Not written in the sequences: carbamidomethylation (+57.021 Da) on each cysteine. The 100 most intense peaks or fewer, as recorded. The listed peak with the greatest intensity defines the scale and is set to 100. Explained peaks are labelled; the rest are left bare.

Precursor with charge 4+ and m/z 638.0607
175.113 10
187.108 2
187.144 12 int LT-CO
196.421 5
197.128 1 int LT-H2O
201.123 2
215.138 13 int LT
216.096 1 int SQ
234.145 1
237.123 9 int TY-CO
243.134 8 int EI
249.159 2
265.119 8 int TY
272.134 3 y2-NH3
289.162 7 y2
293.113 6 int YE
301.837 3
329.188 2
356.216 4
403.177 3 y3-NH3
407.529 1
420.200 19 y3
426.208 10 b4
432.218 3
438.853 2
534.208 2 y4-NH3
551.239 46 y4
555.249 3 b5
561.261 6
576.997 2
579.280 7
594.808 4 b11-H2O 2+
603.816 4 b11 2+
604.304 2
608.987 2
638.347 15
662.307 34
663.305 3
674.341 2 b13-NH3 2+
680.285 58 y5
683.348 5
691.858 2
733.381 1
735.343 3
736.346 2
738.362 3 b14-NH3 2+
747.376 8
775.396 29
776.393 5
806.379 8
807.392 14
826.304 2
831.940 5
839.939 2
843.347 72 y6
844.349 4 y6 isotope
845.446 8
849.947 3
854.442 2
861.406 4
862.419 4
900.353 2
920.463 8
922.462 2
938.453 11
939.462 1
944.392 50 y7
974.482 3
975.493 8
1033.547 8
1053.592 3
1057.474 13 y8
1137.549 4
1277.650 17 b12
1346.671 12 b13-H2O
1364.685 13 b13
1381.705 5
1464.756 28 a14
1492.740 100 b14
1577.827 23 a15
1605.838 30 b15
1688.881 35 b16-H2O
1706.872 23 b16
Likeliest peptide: RPGDEIRPPTSASQLTYEMMNR
Confidence: near certain
Modified residues: none; Molecular formula: C106H173N33O36S2; Theoretical neutral mass: 2548.2162 Da; Matched intensity: 71%; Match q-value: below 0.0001; Protein match: NAD-dependent epimerase/dehydratase domain-containing protein (SMACR_06464, A0A8S8ZQG6); Location: 124-145; Precursor neutral mass: 2548.214 Da

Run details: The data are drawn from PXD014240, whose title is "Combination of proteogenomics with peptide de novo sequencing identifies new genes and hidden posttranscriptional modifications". The sample was obtained from Sordaria macrospora. The sample: strain: R19027 (wild type); genotype: wild type; genome: PRJNA391581; material: mycelium; time: 7 days; medium: BMM liquid medium; method: trypsin digestion, pH 8. The protease here was trypsin.